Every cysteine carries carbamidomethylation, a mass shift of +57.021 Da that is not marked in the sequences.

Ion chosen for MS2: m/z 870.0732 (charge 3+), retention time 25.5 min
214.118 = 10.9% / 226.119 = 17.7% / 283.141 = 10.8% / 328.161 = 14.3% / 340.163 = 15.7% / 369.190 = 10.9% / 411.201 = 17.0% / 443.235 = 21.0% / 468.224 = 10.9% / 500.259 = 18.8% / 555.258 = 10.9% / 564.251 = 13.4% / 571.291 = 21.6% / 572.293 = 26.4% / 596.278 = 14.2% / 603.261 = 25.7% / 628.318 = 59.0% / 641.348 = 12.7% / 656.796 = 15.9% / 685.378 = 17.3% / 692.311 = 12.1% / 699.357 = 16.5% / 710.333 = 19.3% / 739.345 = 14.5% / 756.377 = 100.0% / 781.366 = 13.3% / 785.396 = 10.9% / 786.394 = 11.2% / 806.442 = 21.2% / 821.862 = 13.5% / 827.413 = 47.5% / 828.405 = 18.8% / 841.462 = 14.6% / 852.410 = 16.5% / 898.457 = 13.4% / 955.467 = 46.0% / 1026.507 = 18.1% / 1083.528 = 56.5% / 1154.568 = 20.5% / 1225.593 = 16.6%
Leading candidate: VACSGGAPGAGGAGGAGGAAAGAGAAGAGAGGPGGR
Estimated confidence: 90%
Alternative assignments: none in contention
Chemical formula: C102H166N40O39S; Calculated mass: 2607.1957 Da; Intensity explained: 67%; Bond coverage: 14 of 35; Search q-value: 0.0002; From protein: Frizzled-8 (FZD8, Q9H461)
Matched peaks: {"y10": 756.377, "y8": 628.318, "y15": 1083.528, "y11": 827.413, "y13": 955.467, "b7": 603.261, "y7": 571.291, "y5": 443.235, "y16": 1154.568, "y6": 500.259, "y14": 1026.507, "int. GAP": 226.119, "int. PGAGGA": 411.201, "y17": 1225.593, "y9": 699.357, "int. PGAGG": 340.163, "y10-17": 739.345, "y12": 898.457, "int. AAA": 214.118, "y4-17": 369.190, "int. GGAP": 283.141}

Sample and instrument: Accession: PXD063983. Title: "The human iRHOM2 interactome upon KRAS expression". The sample is from Homo sapiens. Recorded for this sample: material: cells (anti-HA immunoprecipitate); genotype: HA-iRhom2 wild type; treatment: KRAS G12V expression; medium: DMEM high glucose with 10% FBS; extract: anti-HA pull-down, on-bead tryptic digest. The peptides result from digestion with trypsin. Setup: Q Exactive, HCD.